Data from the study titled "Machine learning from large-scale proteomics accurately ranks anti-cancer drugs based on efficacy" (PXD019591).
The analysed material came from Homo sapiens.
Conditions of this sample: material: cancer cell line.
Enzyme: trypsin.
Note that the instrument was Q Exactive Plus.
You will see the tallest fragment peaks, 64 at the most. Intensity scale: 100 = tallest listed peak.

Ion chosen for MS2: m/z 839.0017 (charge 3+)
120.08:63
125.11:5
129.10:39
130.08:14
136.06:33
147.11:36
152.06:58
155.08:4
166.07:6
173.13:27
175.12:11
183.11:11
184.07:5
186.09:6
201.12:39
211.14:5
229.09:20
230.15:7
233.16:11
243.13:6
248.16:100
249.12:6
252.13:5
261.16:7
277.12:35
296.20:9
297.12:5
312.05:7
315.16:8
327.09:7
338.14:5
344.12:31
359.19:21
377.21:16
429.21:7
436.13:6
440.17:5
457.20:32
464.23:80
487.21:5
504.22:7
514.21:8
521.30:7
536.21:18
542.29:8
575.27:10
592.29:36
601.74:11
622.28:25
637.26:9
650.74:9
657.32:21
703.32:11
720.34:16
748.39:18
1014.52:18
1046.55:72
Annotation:
- 120.08: imm F
- 129.10: y1-H2O
- 130.08: y1-NH3
- 147.11: y1
- 173.13: a2
- 183.11: b2-H2O
- 186.09: int(AN)
- 201.12: b2
- 229.09: int(NN)
- 230.15: y2-H2O
- 233.16: int(IF-CO)
- 248.16: y2
- 249.12: int(FE-CO)
- 261.16: int(IF)
- 277.12: int(FE)
- 296.20: b3-H2O
- 315.16: int(SLN)
- 344.12: int(NND)
- 359.19: y3-H2O
- 377.21: y3
- 429.21: int(SLNN)
- 457.20: int(LNND)
- 464.23: y4
- 542.29: b5
- 575.27: y5-NH3
- 592.29: y5
- 650.74: y11-H3PO4++
- 657.32: b6
- 703.32: y6-NH3
- 720.34: y6
Best match: LSLNNDIFEANS(ph)DS(ph)DQQSETK
Probability correct: 0.99
Calculated mass: 2513.9837 Da
Error: -0.2 ppm
Matched intensity: 66%
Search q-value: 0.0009
Protein: M-phase phosphoprotein 8 (MPHOSPH8, Q99549)
Taxon: Homo sapiens
Measured neutral mass: 2513.983 Da
Order taken from the database: L1-S2, L3-N5, I7-D15